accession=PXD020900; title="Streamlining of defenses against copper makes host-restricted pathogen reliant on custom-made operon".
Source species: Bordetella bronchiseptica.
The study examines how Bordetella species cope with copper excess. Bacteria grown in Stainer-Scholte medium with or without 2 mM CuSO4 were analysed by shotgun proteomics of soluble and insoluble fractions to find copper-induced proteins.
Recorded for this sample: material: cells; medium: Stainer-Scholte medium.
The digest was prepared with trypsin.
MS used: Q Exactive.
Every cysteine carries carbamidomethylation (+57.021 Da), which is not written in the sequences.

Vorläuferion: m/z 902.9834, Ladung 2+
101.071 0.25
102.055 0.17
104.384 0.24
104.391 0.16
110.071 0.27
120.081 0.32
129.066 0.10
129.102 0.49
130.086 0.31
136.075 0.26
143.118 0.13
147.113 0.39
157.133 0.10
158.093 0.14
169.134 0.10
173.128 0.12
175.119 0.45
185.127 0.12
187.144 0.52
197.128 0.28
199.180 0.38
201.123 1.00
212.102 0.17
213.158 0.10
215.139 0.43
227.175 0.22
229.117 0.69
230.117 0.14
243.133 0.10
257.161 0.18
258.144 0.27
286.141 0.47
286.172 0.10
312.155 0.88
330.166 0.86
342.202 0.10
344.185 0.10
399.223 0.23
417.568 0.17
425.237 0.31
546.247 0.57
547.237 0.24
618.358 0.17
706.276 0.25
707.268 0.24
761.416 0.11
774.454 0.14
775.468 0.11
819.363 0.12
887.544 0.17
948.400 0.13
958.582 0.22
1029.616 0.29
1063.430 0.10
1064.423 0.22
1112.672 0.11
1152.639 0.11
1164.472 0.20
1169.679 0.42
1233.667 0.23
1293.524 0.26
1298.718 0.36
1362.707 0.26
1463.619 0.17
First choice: DITIEGM[Oxidation]AALRPVFQK (prob. 0.99)
PTMs: oxidation on M7
Formula: C80H133N21O24S
Calculated monoisotopic mass: 1803.9553 Da
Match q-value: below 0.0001
Protein's organism: Bordetella bronchiseptica
Order taken from the database: D1-I2, G6-M7, P12-Q15
Peak identities: Q immonium 101.071, E immonium 102.055, F immonium 120.081, y1-H2O 129.102, y1-NH3 130.086, y1 147.113, a2 201.123, b2 229.117, y2-H2O 257.161, y2-NH3 258.144, b3-H2O 312.155, b3 330.166, b4-H2O 425.237, y5 618.358, y6 774.454, y7 887.544, y8 958.582, y9 1029.616, y11-CH4SO 1169.679, y11 1233.667, y12-CH4SO 1298.718, y12 1362.707